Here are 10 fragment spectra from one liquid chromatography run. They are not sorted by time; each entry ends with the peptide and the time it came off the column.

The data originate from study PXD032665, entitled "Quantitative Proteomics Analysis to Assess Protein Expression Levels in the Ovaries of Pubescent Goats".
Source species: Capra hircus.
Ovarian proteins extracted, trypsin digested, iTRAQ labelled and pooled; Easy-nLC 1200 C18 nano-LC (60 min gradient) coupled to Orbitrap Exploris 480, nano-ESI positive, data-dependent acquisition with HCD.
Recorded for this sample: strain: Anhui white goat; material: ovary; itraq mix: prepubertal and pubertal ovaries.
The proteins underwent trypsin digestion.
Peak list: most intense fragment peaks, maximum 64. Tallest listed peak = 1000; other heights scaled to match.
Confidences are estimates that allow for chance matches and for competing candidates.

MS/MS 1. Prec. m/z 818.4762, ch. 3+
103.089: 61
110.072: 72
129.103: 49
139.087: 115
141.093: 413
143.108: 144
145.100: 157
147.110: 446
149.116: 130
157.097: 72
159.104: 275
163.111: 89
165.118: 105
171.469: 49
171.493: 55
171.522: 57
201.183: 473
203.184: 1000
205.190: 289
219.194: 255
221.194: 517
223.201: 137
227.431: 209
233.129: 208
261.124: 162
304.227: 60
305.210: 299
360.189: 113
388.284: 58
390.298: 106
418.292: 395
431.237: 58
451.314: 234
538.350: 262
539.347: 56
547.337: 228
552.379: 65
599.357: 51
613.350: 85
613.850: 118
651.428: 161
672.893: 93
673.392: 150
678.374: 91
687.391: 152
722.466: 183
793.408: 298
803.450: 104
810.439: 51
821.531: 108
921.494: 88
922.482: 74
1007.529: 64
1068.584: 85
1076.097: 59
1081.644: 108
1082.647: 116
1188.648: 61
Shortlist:
* [iTRAQ8plex]-LEMDK[iTRAQ8plex]FPYVALSK[iTRAQ8plex] [99%]
Identified fragments:
ion	m/z
b1	418.292
intact tag	305.210
b4	793.408
y2	538.350
y1	451.314
b2	547.337
y4	722.466
y3	651.428
b5 2+ isotope	613.850
y7 isotope	1082.647
int. PYV	360.189
y7	1081.644
y5	821.531
a1	390.298
b3	678.374
b5 2+	613.350
RT: 49.6 min

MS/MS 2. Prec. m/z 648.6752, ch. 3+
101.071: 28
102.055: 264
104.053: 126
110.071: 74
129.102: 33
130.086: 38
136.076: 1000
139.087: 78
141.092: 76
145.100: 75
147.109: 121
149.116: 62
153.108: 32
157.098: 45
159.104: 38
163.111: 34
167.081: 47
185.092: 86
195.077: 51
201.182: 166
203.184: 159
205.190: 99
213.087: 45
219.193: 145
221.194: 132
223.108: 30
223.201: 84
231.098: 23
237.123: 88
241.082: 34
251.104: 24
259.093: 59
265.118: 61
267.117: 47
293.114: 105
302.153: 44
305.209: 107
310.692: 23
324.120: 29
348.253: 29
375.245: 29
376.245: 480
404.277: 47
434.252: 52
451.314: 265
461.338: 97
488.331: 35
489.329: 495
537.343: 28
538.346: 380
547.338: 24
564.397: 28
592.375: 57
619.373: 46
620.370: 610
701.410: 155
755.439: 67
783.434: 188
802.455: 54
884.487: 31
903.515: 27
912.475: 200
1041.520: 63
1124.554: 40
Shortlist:
* [iTRAQ8plex]-AIMYEETTYSK[iTRAQ8plex] [99%]
Identified fragments:
ion	m/z
imm(Y)	136.076
b3	620.370
b2	489.329
b1	376.245
y2	538.346
y1	451.314
imm(E)	102.055
b5	912.475
b4	783.434
y3	701.410
imm(M)	104.053
intact tag	305.209
int. YE	293.114
a2	461.338
int. TY-CO	237.123
a4	755.439
b6	1041.520
int. TY	265.118
int. EE	259.093
a3	592.375
y4	802.455
int. ET-H2O	213.087
b7-H2O	1124.554
int. EE-H2O	241.082
a1	348.253
int. ET	231.098
RT: 38.2 min

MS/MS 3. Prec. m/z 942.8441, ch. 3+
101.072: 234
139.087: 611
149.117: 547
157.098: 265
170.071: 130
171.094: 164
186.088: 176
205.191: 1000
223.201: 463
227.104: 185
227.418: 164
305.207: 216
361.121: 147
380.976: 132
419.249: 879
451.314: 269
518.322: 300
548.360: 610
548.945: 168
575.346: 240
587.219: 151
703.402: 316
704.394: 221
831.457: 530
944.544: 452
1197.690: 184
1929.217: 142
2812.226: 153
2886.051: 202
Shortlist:
* [iTRAQ8plex]-NVGQQLPEC[Carbamidomethyl]EAVC[Carbamidomethyl]GK[iTRAQ8plex]PK[iTRAQ8plex] [99%]
Identified fragments:
ion	m/z
b1	419.249
y2	548.360
b5	831.457
b6	944.544
b4	703.402
b2	518.322
y1	451.314
b3	575.346
imm(Q)	101.072
RT: 32.4 min

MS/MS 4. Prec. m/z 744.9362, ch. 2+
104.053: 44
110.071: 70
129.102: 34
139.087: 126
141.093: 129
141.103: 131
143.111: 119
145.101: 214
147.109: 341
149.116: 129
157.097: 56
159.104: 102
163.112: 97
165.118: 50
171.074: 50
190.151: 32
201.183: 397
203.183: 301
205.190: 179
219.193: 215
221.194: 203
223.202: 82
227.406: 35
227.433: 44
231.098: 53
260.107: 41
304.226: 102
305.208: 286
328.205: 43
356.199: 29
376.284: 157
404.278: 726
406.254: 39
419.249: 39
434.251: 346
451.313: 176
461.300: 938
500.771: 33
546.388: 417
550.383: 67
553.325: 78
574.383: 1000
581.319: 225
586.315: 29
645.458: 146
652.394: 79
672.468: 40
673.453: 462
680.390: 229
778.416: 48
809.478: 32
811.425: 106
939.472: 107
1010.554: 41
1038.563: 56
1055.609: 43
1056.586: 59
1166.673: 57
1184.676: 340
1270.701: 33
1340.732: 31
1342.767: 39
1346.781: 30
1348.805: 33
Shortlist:
* [iTRAQ8plex]-EFVMQVK[iTRAQ8plex] [98%]
Identified fragments:
ion	m/z
b1	434.251
intact tag	305.208
b3	680.390
b2	581.319
y1	451.313
b5	939.472
b4	811.425
a3	652.394
a2	553.325
y2	550.383
imm(M)	104.053
y6	1055.609
a1	406.254
y4	809.478
RT: 39.9 min

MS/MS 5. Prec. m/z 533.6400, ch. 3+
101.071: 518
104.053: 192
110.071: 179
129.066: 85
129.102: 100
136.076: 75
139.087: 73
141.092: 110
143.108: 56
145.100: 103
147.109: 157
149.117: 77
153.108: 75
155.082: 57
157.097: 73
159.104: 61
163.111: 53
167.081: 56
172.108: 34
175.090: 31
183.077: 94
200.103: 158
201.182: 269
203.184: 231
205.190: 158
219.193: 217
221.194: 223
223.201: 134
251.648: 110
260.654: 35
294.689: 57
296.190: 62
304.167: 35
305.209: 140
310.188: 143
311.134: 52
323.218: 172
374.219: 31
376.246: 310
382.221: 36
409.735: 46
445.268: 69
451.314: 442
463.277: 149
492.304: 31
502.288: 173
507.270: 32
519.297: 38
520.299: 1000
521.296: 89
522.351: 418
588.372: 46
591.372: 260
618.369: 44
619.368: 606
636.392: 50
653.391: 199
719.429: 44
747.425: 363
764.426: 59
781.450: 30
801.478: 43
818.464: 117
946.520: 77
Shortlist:
* [iTRAQ8plex]-ASGVQAQMAK[iTRAQ8plex] [99%]
Identified fragments:
ion	m/z
b3	520.299
b4	619.368
imm(Q)	101.071
y1	451.314
y2	522.351
b5	747.425
b1	376.246
a4	591.372
y3	653.391
imm(M)	104.053
b3-H2O	502.288
int. QA	200.103
b2	463.277
intact tag	305.209
b6	818.464
int. GV-CO	129.102
b7	946.520
int. GV	157.097
b2-H2O	445.268
y4-NH3	764.426
a5	719.429
int. QA-CO	172.108
a3	492.304
y4	781.450
RT: 28.4 min

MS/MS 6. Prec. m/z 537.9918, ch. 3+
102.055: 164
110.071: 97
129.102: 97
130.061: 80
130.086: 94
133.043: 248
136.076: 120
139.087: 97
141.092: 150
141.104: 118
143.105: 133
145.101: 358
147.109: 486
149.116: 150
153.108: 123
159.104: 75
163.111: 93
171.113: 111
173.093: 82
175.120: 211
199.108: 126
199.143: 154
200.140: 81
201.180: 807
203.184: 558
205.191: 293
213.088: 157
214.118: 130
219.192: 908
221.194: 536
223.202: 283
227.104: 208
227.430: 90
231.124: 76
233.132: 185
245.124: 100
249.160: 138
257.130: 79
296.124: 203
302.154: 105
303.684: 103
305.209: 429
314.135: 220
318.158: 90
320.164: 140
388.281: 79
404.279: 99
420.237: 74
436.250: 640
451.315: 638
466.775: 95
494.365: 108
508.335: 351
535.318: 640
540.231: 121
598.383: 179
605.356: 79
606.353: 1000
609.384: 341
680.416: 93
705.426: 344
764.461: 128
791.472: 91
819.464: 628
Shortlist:
* [iTRAQ8plex]-MVAVNLATGK[iTRAQ8plex] [99%]
Identified fragments:
ion	m/z
b3	606.353
b1	436.250
b2	535.318
y1	451.315
b5	819.464
intact tag	305.209
y2	508.335
b4	705.426
y3	609.384
y4	680.416
a5	791.472
RT: 41.9 min

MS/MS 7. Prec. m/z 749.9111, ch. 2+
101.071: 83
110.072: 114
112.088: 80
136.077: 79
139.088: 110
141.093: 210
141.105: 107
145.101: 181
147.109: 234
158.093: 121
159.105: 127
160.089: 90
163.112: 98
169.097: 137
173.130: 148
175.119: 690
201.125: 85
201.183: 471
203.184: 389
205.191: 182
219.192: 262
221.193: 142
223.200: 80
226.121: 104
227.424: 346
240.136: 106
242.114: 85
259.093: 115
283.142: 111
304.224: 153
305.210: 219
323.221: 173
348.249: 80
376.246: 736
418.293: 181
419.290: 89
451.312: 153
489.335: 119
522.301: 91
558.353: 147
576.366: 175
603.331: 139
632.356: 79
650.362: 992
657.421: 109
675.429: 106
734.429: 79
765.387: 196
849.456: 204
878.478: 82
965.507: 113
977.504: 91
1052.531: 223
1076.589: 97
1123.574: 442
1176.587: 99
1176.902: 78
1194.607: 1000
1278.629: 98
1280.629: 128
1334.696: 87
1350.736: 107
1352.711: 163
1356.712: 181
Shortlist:
* [iTRAQ8plex]-AASSIDQFSIR [99%]
Identified fragments:
ion	m/z
b9-NH3	1194.607
y5	650.362
b1	376.246
y1	175.119
y10	1123.574
y9	1052.531
intact tag	305.210
b6	849.456
y6	765.387
b4-H2O	603.331
y1-NH3	158.093
y8	965.507
b7	977.504
y4	522.301
a2	419.290
imm(Q)	101.071
y7	878.478
imm(R-NH3)	112.088
a1	348.249
b5	734.429
y5-H2O	632.356
RT: 40.6 min

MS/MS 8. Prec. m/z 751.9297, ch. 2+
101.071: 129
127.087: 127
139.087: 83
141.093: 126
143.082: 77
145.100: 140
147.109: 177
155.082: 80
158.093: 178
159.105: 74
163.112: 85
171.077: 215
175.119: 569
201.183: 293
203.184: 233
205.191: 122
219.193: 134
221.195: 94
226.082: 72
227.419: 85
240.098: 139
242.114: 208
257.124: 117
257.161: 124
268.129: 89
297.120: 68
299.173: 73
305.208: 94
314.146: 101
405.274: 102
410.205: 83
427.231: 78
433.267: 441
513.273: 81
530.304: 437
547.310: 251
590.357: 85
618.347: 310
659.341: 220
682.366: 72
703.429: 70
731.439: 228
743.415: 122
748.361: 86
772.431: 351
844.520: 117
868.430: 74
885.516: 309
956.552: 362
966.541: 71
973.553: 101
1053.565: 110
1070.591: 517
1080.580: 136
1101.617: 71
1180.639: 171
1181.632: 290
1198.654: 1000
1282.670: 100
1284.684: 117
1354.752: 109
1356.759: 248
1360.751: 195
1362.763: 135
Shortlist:
* [iTRAQ8plex]-QNALLEQQVR [99%]
Identified fragments:
ion	m/z
y1	175.119
y9	1070.591
b1	433.267
y4	530.304
y8	956.552
y6	772.431
b3	618.347
y7	885.516
b2	547.310
b4	731.439
y5	659.341
y1-NH3	158.093
imm(Q)	101.071
y2-NH3	257.161
p-NH3 2+	743.415
int. QQ	257.124
b5	844.520
y9-NH3	1053.565
a1	405.274
b6	973.553
a3	590.357
y4-NH3	513.273
int. NAL	299.173
b7	1101.617
RT: 32.8 min

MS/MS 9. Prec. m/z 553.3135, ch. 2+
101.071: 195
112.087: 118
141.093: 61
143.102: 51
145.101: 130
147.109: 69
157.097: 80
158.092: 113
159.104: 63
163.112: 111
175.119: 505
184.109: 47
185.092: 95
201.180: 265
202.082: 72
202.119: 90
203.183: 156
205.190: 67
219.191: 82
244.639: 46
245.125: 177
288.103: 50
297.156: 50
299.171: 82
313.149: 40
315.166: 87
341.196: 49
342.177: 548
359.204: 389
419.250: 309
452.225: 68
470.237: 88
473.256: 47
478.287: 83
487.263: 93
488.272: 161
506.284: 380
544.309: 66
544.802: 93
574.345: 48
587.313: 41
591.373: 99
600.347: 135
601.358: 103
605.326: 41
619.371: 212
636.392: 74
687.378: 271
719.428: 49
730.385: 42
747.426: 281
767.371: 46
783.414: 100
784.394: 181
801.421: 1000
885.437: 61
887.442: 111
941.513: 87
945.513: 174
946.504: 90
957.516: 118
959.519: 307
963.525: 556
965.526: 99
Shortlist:
* [iTRAQ8plex]-NSLQPSR [98%]
Identified fragments:
ion	m/z
y3-NH3	342.177
y1	175.119
y3	359.204
b2	506.284
b1	419.250
b4	747.426
y6	687.378
b3	619.371
imm(Q)	101.071
y2-NH3	245.125
b2-H2O	488.272
y5	600.347
imm(R-NH3)	112.087
y1-NH3	158.092
b3-H2O	601.358
a3	591.373
int. PS	185.092
y4	487.263
p-NH3 2+	544.802
y4-NH3	470.237
a2	478.287
int. PS-CO	157.097
p-H2O 2+	544.309
y3-H2O	341.196
int. QPS	313.149
RT: 21.2 min

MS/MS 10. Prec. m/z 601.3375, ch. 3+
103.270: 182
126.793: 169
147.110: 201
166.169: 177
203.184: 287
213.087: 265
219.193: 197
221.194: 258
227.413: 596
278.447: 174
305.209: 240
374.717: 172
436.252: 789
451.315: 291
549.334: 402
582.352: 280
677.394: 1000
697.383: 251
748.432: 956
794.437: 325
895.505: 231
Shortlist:
* [iTRAQ8plex]-MLQAFLPDMK[iTRAQ8plex] [99%]
Identified fragments:
ion	m/z
b3	677.394
b4	748.432
b1	436.252
b2	549.334
y4	794.437
y1	451.315
y2	582.352
int. PD	213.087
y3	697.383
b5	895.505
RT: 56.8 min